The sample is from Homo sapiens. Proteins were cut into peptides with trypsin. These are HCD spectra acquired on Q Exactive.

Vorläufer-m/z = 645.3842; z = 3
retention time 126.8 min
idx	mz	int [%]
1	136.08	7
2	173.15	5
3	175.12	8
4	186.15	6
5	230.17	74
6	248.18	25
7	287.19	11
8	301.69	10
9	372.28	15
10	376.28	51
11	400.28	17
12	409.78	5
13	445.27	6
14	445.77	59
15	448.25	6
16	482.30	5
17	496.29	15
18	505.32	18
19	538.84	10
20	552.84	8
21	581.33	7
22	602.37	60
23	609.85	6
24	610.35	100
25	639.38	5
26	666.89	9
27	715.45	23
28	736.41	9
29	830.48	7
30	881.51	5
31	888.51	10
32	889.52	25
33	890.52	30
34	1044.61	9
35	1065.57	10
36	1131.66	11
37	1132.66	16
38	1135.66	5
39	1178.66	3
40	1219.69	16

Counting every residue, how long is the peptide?
A total of 11 residues.

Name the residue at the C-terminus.
K, that is, lysine.

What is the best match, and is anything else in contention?
(tmt)-SK(tmt)TDTLDLPEK(tmt) 0.99

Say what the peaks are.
{"230.17": "whole tag", "301.69": "y3++", "376.28": "y1+", "445.77": "b4++", "496.29": "b5++", "505.32": "y2+", "552.84": "b6++", "602.37": "y3+", "610.35": "b7++", "639.38": "precursor-H2O+++", "666.89": "b8++", "715.45": "y4+", "830.48": "y5+", "1044.61": "y7+", "1219.69": "b7+"}

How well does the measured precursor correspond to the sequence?
The calculated m/z is 645.3853, so the error is -1.7 ppm.